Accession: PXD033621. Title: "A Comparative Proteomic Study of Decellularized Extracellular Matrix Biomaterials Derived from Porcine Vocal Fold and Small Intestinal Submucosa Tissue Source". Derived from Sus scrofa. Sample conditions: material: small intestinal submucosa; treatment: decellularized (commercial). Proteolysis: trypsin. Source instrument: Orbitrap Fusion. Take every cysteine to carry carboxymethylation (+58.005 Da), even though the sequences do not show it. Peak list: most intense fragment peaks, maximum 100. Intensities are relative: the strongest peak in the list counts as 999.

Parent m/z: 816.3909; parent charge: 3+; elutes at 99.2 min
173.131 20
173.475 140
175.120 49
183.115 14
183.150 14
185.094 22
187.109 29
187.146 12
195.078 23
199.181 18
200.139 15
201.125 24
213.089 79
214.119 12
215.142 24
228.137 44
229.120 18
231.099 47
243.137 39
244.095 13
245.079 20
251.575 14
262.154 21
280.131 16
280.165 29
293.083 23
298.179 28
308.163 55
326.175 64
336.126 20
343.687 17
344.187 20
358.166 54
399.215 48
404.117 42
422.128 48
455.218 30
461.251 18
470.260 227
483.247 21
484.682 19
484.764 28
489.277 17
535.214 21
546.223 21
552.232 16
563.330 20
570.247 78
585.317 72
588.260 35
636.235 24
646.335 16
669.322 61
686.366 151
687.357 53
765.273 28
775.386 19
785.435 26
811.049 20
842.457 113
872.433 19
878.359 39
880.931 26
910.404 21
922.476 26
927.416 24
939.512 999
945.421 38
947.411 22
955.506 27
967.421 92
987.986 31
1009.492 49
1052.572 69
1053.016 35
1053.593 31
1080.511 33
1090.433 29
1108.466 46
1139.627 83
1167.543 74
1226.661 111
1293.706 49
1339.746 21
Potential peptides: no reliable match